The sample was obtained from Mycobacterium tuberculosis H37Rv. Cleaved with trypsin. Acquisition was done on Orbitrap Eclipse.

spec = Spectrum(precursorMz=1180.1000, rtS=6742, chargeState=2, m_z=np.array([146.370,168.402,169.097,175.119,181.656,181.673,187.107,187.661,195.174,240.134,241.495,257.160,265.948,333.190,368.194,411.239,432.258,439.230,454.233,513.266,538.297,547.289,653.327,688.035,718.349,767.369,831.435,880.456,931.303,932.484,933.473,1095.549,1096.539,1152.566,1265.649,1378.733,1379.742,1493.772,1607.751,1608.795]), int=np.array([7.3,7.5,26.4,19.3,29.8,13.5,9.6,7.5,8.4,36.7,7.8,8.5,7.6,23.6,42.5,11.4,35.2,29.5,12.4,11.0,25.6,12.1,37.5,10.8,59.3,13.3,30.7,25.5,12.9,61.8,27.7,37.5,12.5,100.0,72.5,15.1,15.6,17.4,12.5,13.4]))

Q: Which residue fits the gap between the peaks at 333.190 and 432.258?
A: They sit 99.068 apart, and that matches valine (V) (residue mass 99.068).

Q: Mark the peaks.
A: y1 +R 175.119 | y3 +SA 333.190 | y4 +V 432.258 | y5 +D 547.289 | y7 +GN 718.349 | y8 +I 831.435 | y9 +T 932.484 | y10 +Y 1095.549 | y11 +G 1152.566 | y12 +L 1265.649 | y13 +I 1378.733 | b5 454.233 | b7 +QA 653.327 | y17-H2O^2 880.456 | a2 187.107 | internal PA 169.097 | internal PAA 240.134 | internal PAAQ 368.194 | internal PAAQA 439.230 | internal PAAQAV 538.297 | y13 M+1 1379.742

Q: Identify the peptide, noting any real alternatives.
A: DVPAAQAVDNILGYTIGNDVSAR - high, 98%

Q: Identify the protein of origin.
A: Protein Rv2993c (Rv2993c, I6Y276), residues 127 to 149.

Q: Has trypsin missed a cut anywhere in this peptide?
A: It has none.

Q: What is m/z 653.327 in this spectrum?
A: You are looking at b7 at m/z 653.327, which corresponds to the first 7 residues (DVPAAQA), charge 1+.

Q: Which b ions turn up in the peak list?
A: b5 and b7.